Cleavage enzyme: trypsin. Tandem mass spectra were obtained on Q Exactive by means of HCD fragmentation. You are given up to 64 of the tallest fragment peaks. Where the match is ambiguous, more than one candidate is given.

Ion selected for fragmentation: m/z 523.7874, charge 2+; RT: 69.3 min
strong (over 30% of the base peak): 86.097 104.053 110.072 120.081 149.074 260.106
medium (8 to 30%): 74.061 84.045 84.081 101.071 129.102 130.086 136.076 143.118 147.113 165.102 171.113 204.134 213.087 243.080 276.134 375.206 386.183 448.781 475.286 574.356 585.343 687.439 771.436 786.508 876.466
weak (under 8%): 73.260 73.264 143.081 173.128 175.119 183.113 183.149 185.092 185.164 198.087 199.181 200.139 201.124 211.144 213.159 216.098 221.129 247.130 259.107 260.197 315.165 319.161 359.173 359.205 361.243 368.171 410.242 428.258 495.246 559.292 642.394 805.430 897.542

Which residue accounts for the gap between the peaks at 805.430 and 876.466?
The difference is 71.036, which corresponds to alanine (A), residue mass 71.037.

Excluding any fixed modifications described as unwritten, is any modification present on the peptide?
No.

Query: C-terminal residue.
Residue: lysine (K).

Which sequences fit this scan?
VAAGYPLPMK
Estimated confidence: very high, 99%

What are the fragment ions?
m/z 84.081: immonium K-NH3
m/z 86.097: immonium L/I
m/z 104.053: immonium M
m/z 129.102: y1-H2O
m/z 130.086: y1-NH3
m/z 136.076: immonium Y
m/z 143.118: a2
m/z 147.113: y1
m/z 171.113: b2
m/z 375.206: y3
m/z 559.292: b6
m/z 585.343: y5
m/z 805.430: y7
m/z 876.466: y8

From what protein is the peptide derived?
Propionyl-CoA carboxylase alpha chain, mitochondrial (NEMVEDRAFT_v1g171935, A7SLP5), residues 351 to 360.

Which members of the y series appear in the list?
y1, y3, y5, y7 and y8.

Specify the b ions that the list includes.
b2 and b6.

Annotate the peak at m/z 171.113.
At m/z 171.113: b2, corresponding to the first 2 residues (VA), charge 1+.